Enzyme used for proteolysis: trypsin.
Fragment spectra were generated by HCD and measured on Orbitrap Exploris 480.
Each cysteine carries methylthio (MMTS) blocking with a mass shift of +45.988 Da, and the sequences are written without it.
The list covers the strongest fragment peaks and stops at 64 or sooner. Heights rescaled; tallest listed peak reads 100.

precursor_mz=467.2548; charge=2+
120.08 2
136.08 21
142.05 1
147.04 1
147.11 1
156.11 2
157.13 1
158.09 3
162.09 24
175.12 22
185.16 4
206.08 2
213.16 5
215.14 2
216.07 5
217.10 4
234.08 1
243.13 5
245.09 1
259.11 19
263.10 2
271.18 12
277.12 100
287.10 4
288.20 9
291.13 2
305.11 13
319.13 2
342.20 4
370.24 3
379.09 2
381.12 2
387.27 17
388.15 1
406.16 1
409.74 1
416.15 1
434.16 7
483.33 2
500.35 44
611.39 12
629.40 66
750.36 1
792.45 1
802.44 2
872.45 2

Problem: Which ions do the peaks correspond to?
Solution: 175.12 -> y1 +R; 288.20 -> y2 +I; 387.27 -> y3 +V; 500.35 -> y4 +L; 629.40 -> y5 +E; 792.45 -> y6 +Y; 142.05 -> b1 +(+26.02)-D; 305.11 -> b2 +Y; 434.16 -> b3 +E; 158.09 -> y1-NH3; 271.18 -> y2-NH3; 370.24 -> y3-NH3; 483.33 -> y4-NH3; 611.39 -> y5-H2O; 287.10 -> b2-H2O; 416.15 -> b3-H2O; 277.12 -> a2; 406.16 -> a3; 185.16 -> LV-CO internal; 213.16 -> LV internal; 215.14 -> EL-CO internal; 243.13 -> EL internal; 342.20 -> ELV internal; 136.08 -> immonium Y

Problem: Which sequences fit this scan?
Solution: (+26.02)-DYELVIR
Confidence: probable

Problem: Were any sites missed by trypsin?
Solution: No.